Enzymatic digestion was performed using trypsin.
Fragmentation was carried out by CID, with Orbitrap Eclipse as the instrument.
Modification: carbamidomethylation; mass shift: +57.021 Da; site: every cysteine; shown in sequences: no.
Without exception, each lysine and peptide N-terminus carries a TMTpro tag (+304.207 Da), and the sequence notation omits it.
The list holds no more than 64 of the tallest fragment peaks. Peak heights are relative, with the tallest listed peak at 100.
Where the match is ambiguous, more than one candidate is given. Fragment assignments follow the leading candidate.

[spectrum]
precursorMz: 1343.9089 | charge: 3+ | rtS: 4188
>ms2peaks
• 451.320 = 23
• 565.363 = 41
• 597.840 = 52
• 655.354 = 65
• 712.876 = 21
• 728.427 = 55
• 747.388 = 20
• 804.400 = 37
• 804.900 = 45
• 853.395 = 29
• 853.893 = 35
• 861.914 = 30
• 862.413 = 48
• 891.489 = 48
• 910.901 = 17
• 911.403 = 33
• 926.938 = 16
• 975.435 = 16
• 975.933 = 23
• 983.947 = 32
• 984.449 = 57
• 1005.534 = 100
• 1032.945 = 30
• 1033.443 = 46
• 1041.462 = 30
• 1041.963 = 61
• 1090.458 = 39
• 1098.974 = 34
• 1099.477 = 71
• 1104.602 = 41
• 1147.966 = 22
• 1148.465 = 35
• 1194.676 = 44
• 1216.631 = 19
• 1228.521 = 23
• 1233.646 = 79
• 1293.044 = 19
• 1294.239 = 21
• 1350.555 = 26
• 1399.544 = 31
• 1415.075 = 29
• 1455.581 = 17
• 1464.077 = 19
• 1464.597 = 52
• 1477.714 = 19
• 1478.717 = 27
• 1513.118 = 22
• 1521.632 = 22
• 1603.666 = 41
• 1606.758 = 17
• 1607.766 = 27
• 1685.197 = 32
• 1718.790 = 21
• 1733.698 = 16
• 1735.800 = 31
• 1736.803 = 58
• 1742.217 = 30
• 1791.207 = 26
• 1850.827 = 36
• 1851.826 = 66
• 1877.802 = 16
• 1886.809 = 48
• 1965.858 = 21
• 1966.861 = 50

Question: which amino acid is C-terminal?
K, that is, lysine.

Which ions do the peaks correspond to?
451.320: y1, 565.363: y2, 597.840: b5 2+, 655.354: b6 2+, 728.427: y3, 804.400: b9-H3PO4 2+, 804.900: b9-H3PO4 2+ isotope, 853.395: b9 2+, 853.893: b9 2+ isotope, 861.914: b10-H3PO4 2+, 862.413: b10-H3PO4 2+ isotope, 891.489: y4, 910.901: b10 2+, 911.403: b10 2+ isotope, 983.947: b12-H3PO4 2+, 984.449: b12-H3PO4 2+ isotope, 1005.534: y5, 1032.945: b12 2+, 1033.443: b12 2+ isotope, 1041.462: b13-H3PO4 2+, 1041.963: b13-H3PO4 2+ isotope, 1090.458: b13 2+, 1098.974: b14-H3PO4 2+, 1099.477: b14-H3PO4 2+ isotope, 1104.602: y6, 1147.966: b14 2+, 1148.465: b14 2+ isotope, 1194.676: b5, 1233.646: y7, 1477.714: y9, 1478.717: y9 isotope, 1606.758: y10, 1607.766: y10 isotope, 1735.800: y11, 1736.803: y11 isotope, 1850.827: y12, 1851.826: y12 isotope, 1965.858: y13

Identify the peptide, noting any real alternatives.
- NNKNDDNS(ph)DDEDDDEEEDEVNYYNK	99%

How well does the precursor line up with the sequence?
Calculated m/z: 1343.9078; error: +0.9 ppm.

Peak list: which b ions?
b5, b6, b9, b10, b12, b13 and b14.